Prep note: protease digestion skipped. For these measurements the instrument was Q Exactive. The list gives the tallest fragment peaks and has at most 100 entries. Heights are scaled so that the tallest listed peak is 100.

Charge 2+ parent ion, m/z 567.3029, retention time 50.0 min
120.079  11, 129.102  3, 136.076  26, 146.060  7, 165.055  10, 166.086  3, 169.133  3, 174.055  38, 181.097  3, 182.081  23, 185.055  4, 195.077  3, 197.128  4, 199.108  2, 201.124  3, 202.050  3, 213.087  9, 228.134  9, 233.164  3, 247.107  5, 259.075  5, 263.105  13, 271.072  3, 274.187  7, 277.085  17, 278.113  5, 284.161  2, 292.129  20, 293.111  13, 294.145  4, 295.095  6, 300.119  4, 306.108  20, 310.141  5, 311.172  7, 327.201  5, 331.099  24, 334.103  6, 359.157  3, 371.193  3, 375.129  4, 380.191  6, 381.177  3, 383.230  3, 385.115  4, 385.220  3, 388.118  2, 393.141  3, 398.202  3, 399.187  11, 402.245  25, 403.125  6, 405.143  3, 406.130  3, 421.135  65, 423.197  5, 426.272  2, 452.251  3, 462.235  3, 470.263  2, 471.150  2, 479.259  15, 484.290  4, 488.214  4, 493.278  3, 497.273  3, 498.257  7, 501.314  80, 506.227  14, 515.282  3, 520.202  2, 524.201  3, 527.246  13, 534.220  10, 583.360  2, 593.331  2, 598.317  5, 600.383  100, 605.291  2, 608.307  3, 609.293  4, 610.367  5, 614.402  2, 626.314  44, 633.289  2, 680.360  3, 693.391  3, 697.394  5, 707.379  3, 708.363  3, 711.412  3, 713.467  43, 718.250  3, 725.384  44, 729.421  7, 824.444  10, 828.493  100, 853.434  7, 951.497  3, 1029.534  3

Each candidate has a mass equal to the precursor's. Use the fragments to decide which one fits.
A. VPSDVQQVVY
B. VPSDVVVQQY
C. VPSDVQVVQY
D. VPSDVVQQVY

(C)

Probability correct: 0.90
Fragment ions: 626.314 = b6, 725.384 = b7, 136.076 = Imm-Y, 182.081 = y1, 292.129 = y2-18, 293.111 = y2-17, 399.187 = b4, 824.444 = b8, 498.257 = b5, 598.317 = a6, 310.141 = y2, 197.128 = b2, 609.293 = b6-17, 169.133 = a2, 708.363 = b7-17, 381.177 = b4-18, 608.307 = b6-18, 371.193 = a4, 707.379 = b7-18, 284.161 = b3, 470.263 = a5